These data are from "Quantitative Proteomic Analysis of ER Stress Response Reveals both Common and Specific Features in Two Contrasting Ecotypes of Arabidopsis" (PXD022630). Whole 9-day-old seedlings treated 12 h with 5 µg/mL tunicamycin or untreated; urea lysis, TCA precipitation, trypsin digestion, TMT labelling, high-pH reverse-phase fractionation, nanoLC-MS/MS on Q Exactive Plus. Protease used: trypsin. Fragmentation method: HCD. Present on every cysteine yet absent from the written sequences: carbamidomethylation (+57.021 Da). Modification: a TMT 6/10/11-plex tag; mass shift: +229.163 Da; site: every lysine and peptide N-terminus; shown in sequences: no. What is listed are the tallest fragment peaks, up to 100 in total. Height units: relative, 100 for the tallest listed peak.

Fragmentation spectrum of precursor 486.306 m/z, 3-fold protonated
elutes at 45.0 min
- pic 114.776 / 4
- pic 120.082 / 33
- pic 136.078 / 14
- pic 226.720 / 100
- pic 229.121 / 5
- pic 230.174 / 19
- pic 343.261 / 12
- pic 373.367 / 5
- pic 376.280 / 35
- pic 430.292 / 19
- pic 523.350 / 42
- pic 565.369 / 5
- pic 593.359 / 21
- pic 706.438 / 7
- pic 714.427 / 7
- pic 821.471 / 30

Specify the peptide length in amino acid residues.
Residues: 8.

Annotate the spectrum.
mz,ion
523.35,y2+
376.28,y1+
120.08,imm(F)
821.47,b5+
593.36,b3+
230.17,whole tag
430.29,b2+
136.08,imm(Y)
343.26,b1+
706.44,b4+
229.12,int(LD)

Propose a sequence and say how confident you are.
ISYLDIFK (confidence 99%)

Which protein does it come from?
1-deoxy-D-xylulose 5-phosphate reductoisomerase, chloroplastic (DXR, Q9XFS9), residues 423 to 430 (not unique: other genes encoding it, 4).

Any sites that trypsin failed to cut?
No missed cleavages.